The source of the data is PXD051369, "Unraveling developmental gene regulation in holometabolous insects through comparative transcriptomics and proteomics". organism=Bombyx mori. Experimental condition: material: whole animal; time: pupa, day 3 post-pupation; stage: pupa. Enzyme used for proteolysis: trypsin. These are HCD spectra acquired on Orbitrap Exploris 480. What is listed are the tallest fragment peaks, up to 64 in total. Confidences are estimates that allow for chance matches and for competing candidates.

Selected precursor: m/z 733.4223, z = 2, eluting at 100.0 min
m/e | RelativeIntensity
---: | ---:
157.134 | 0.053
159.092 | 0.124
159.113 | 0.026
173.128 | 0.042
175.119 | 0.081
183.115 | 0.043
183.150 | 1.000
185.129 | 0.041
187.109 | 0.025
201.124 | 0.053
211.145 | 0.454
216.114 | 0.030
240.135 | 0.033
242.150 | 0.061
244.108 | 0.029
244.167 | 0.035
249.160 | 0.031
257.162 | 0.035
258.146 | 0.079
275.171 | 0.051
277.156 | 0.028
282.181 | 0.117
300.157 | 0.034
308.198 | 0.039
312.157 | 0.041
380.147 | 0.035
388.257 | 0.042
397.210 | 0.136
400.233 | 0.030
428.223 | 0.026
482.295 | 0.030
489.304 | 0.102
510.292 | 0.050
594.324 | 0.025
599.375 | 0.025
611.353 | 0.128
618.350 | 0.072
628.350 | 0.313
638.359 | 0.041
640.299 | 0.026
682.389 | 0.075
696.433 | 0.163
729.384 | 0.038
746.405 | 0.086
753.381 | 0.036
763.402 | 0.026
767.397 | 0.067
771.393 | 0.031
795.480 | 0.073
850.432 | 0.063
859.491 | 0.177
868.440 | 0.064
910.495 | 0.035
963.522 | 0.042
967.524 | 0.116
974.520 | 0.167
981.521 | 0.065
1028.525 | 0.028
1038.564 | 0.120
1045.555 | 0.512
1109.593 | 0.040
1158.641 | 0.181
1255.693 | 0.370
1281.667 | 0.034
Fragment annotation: y2 (275.171), y3 (388.257), y4 (489.304), y5 (618.350), y6 (746.405), y7 (859.491), y8 (974.520), y9 (1045.555), y10 (1158.641), y11 (1255.693), y11 2+ (628.350), b2 (211.145), b3 (308.198), y2-H2O (257.162), y2-NH3 (258.146), y6-NH3 (729.384), y9-NH3 (1028.525), a2 (183.150), internal LA-CO (157.134), internal LA (185.129), internal LQ (242.150), internal PLA (282.181), internal LAD (300.157), internal PLAD (397.210), internal PLADL (510.292)
Best hit: PLPLADLQETLQK
Est. probability: 90%
Monoisotopic mass: 1464.8188 Da | Matched intensity: 68% | Bonds covered: 10 of 12 | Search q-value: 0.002 | Precursor neutral mass: 1464.830 Da